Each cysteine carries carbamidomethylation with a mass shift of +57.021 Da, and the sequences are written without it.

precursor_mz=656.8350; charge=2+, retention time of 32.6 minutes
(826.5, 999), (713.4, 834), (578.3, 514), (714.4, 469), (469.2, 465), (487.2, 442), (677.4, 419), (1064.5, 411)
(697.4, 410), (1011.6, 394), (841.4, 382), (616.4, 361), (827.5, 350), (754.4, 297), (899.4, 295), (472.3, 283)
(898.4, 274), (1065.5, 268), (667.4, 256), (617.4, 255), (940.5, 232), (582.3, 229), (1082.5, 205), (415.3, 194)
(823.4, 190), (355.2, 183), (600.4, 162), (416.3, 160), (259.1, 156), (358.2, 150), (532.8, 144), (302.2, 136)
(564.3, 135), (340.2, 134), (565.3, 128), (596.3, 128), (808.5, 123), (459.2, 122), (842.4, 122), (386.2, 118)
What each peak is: 415.3 [y4], 472.3 [y5], 616.4 [y7], 826.5 [y9], 358.2 [b3], 487.2 [b4], 697.4 [b6], 754.4 [b7], 841.4 [b8], 898.4 [b9], 1082.5 [b11], 808.5 [y9-H2O], 340.2 [b3-H2O], 469.2 [b4-H2O], 823.4 [b8-H2O], 1064.5 [b11-H2O], 459.2 [a4], 827.5 [y9 M+1], 842.4 [b8 M+1], 1065.5 [b11-H2O M+1]
Interpretation: EVEEPLGSGPSVL
Probability: 98%
PTMs: none
Intensity explained: 54%
Bonds covered: 7 of 12
Source protein: Lamin-B2 (LMNB2, Q03252)
Neutral mass: 1311.655 Da

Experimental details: The sample material stems from Homo sapiens. Retina homogenised, reduced/alkylated, in-solution digestion with trypsin, chymotrypsin or LysC+AspN; Evosep One C18 (30 samples/day), timsTOF Pro 2, positive mode dda-PASEF. The sample: material: neural retina; clinical group: healthy (no visual impairment). Enzyme: chymotrypsin. The spectra were recorded on timsTOF Pro 2. Expect fragment mass errors of up to 0.5 m/z.